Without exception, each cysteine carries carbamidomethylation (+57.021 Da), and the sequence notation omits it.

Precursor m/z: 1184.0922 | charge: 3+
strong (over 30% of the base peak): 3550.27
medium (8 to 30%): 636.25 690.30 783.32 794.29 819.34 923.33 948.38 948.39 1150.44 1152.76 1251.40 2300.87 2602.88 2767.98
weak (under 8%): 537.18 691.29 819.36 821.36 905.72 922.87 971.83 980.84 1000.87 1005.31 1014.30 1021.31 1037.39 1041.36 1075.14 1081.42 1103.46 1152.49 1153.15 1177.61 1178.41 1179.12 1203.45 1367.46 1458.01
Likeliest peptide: YEDEVFGDS(ph)EPELDEES(ph)EDEVEEEQEER
Confidence in the match: highly likely, 90%
Also possible: none close
Mods: phosphorylation on S9 and phosphorylation on S17 | Molecular formula: C139H202N32O73P2 | Monoisotopic mass: 3549.2553 Da | Precursor error: -0.2 ppm | Intensity explained: 65% | Cleavages seen: 11 of 27 | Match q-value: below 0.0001 | Protein match: Ras GTPase-activating protein-binding protein 2 (G3BP2, Q9UN86) | Location: 133-160 | Order not fixed by the main ion series: Y1-E4, G7-E10, P11-E12, S17-V21, E24-R28
Peak annotations: [(3550.27, "precursor"), (1251.40, "b10"), (690.30, "y5"), (948.39, "y7"), (636.25, "b5"), (794.29, "y12^2"), (923.33, "y14^2"), (1150.44, "y18^2"), (2602.88, "b21"), (783.32, "b6"), (819.34, "y6"), (2767.98, "y22"), (971.83, "y15-18^2"), (1458.01, "y23^2"), (537.18, "b4"), (980.84, "y15^2"), (1037.39, "y16^2"), (1178.41, "precursor-17^3")]

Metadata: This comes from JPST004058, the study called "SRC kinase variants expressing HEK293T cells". Material from Homo sapiens was analysed. Sample conditions: strain: HEK293T; material: cell lysate; extract: TiO2 phosphopeptide enrichment. Digestion: trypsin.